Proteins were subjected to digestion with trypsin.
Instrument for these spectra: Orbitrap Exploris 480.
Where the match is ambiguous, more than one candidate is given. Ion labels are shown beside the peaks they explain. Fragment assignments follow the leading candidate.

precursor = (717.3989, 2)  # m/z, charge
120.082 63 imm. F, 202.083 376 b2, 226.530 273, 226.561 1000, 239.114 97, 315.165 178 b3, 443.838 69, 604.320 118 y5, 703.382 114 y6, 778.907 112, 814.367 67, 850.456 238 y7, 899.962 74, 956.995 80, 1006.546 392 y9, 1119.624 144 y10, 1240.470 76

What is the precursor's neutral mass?
M = (m/z − 1.00728) × 2 = 1432.783 Da.

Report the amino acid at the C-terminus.
Arginine (R)

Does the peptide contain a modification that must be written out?
No, nothing to report.

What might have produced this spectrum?
1. SNLIGVFVGPQFR - 0.99

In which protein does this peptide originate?
ABC-type metal ion transport system, periplasmic component/surface adhesin (Ferpe_1190, H9UCP0), residues 224 to 236.